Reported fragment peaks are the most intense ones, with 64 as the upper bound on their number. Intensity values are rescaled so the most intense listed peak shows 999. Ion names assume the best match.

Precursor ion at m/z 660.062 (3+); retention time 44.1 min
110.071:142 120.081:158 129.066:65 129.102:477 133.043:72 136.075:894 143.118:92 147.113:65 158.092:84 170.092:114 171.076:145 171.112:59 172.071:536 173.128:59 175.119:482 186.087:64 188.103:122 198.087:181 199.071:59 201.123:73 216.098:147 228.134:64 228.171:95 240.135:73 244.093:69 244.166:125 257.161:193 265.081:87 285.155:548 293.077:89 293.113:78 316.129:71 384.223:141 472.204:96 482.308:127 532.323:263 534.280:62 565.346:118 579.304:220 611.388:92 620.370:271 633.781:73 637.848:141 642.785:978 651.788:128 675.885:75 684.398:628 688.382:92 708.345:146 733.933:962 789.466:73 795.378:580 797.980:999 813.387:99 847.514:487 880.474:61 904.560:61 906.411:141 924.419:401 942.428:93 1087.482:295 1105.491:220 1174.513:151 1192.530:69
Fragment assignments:
  797.980 y14²⁺
  733.933 y13²⁺
  684.398 y12²⁺
  285.155 b3
  172.071 b2
  847.514 y15²⁺
  175.119 y1
  620.370 y11²⁺
  257.161 a3
  120.081 F immonium
  384.223 b4
  482.308 y4
  565.346 y15³⁺
  228.171 internal VK
  611.388 b6
  158.092 y1-NH3
  675.885 y12-NH3²⁺
  789.466 y14-NH3²⁺
  186.087 internal QG
  228.134 internal NI
Proposed sequence: GNIVKVQGQFGVIRPPLR
Conf.: high
Calculated monoisotopic mass: 1977.1636 Da
Matched intensity: 44%
Bonds covered: 8 of 17
Precursor neutral mass: 1977.164 Da
Order not shown by the fragments: G1-N2, G8-R14, P15-L17

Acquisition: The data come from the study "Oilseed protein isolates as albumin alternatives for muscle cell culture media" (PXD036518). Conditions of this sample: organism: Brassica napus; material: rapeseed protein isolate; extract: alkaline extraction, acid precipitation, soluble at pH 7.2, ultrafiltration 3 kDa. Proteins were proteolysed with trypsin. Spectra from Orbitrap Exploris 480, fragmentation method HCD.